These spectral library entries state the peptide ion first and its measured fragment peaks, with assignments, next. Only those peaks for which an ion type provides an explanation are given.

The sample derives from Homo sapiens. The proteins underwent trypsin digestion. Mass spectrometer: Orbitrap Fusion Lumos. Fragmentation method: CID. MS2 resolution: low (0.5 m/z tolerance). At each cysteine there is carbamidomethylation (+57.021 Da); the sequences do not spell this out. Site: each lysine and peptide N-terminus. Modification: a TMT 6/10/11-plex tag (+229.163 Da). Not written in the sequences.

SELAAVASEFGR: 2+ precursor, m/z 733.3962
317.2 3 b1
379.2 10 y3
418.3 3 a2
446.3 10 b2
508.2 3 y4
559.4 9 b3
595.3 4 y5
602.4 7 a4
630.4 10 b4
666.4 7 y6
701.5 100 b5
724.5 20 precursor-H2O++
765.4 5 y7
800.5 15 b6
836.5 8 y8
871.6 8 b7
907.5 13 y9
958.6 3 b8
1020.6 13 y10
1069.6 5 b9-H2O
1087.7 9 b9
1149.7 5 y11
1291.7 3 b11
Certainty: very strong

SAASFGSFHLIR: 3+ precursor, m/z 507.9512
175.1 7 y1
288.3 14 y2
343.3 13 y5++
366.7 54 b6-H2O++
401.3 45 y3
415.3 28 y7++
459.3 16 b3
488.7 24 y8++
502.0 100 precursor-H2O+++
528.3 20 b4-H2O
538.3 65 y4
546.3 56 b4
547.3 11 b4 isotope
561.4 34 b9++
617.8 26 b10++
674.4 20 b11++
685.5 25 y5
693.4 16 b5
732.5 68 b6-H2O
750.4 22 b6
772.4 16 y6
819.4 15 b7-H2O
829.5 33 y7
837.4 18 b7
984.5 13 b8
Certainty: very strong

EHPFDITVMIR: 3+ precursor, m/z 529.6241
288.2 3 y2
297.3 3 b3++
359.2 4 b1
370.7 16 b4++
419.3 13 y3
428.3 74 b5++
468.3 7 a2
484.7 20 b6++
496.3 100 b2
497.2 9 b2 isotope
518.3 21 y4
519.3 2 y4 isotope
523.6 10 precursor-H2O+++
537.4 3 y9-H2O++
546.4 73 y9++
575.8 10 b8-H2O++
584.8 3 b8++
619.3 43 y5
620.4 4 y5 isotope
650.3 3 b9++
732.4 22 y6
733.4 3 y6 isotope
847.5 48 y7
848.5 6 y7 isotope
855.5 3 b5
994.6 6 y8
995.6 2 y8 isotope
Certainty: very strong

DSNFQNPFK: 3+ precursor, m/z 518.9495
310.7 93 y3++
345.2 2 b1
347.2 18 b4++
367.7 43 y4++
376.3 22 y1
377.3 3 y1 isotope
411.1 26 b5++
431.9 8 y5++
468.3 84 b6++
513.3 27 precursor-H2O+++
523.4 8 y2
546.3 16 b3
590.4 8 b8++
602.4 3 y3-H2O
620.4 100 y3
621.4 8 y3 isotope
693.4 17 b4
694.3 2 b4 isotope
734.4 21 y4
735.5 2 y4 isotope
821.4 31 b5
822.5 3 b5 isotope
935.5 29 b6
936.5 6 b6 isotope
Certainty: very strong

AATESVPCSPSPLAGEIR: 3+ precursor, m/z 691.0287
470.4 3 y9++
474.3 2 y4
513.9 2 y10++
545.3 1 y5
566.9 2 b9++
602.4 1 b4
633.4 6 y12-H2O++
642.5 100 y12++
671.4 4 b5-H2O
755.4 2 y7
770.4 3 b6-H2O
788.5 54 b6
789.5 7 b6 isotope
939.5 7 y9
940.5 2 y9 isotope
1026.5 2 y10
1045.6 1 b8
1132.6 2 b9
1283.6 6 y12
1284.6 2 y12 isotope
Certainty: very strong